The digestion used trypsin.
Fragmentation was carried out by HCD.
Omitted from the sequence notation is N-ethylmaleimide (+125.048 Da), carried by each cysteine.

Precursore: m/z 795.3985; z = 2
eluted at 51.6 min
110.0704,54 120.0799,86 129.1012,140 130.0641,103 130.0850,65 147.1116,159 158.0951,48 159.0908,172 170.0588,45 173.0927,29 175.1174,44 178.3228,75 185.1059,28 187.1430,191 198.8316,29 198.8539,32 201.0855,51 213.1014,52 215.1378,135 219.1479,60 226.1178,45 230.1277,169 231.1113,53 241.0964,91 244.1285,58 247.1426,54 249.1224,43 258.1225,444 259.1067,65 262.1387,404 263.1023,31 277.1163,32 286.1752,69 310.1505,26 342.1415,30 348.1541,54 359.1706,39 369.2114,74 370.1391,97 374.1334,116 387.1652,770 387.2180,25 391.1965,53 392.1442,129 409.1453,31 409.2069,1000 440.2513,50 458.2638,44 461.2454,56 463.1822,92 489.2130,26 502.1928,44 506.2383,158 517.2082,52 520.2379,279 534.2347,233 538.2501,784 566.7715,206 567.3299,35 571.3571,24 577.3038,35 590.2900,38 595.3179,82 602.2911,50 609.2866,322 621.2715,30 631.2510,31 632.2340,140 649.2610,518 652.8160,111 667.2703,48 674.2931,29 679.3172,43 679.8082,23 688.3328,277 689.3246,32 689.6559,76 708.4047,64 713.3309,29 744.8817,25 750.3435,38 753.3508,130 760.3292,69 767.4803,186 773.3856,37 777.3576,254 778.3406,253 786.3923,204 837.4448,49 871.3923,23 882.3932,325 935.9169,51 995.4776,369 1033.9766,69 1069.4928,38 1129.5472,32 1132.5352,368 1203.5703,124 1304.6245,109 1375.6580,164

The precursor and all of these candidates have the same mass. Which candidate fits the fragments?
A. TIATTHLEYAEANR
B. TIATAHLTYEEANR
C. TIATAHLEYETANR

C

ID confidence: 99%
Peak assignments:
* 110.0704 = imm(H)
* 158.0951 = y1-NH3
* 175.1174 = y1
* 187.1430 = a2
* 215.1378 = b2
* 226.1178 = internal-ATA-H2O
* 244.1285 = internal-ATA
* 286.1752 = b3
* 310.1505 = internal-TAH
* 369.2114 = b4-H2O
* 387.2180 = b4
* 440.2513 = b5-H2O
* 458.2638 = b5
* 461.2454 = y4
* 566.7715 = y9^2
* 577.3038 = b6-H2O
* 590.2900 = y5
* 595.3179 = b6
* 602.2911 = y10^2
* 652.8160 = y11^2
* 688.3328 = y12^2
* 708.4047 = b7
* 744.8817 = y13^2
* 753.3508 = y6
* 786.3923 = precursor-H2O^2
* 837.4448 = b8
* 882.3932 = y7
* 995.4776 = y8
* 1129.5472 = b10
* 1132.5352 = y9
* 1203.5703 = y10
* 1304.6245 = y11
* 1375.6580 = y12